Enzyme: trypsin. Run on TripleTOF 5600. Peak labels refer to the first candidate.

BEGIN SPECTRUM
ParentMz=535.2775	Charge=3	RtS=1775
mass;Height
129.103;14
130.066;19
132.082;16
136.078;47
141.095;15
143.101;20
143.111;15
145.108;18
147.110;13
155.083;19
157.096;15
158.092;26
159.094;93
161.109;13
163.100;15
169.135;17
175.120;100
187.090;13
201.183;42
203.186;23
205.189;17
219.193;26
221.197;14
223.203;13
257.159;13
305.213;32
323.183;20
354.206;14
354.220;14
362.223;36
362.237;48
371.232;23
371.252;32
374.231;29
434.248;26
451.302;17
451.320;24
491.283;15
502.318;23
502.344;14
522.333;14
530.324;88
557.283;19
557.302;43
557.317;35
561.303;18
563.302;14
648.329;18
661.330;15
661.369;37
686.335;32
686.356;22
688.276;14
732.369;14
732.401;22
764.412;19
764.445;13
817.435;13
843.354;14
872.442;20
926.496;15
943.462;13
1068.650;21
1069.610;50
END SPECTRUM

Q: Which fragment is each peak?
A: y1-NH3 = 158.092, imm W = 159.094, y1 = 175.120, y2-NH3 = 257.159, intact tag = 305.213, y3-NH3 = 354.220, b1 = 362.237, b3 = 530.324, y5 = 557.302, b4 = 661.369, y6 = 686.356, b5 = 732.401, y7 = 872.442, y8 = 943.462

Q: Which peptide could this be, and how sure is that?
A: (itraq8)-GPAMAWEGEPVR [99%]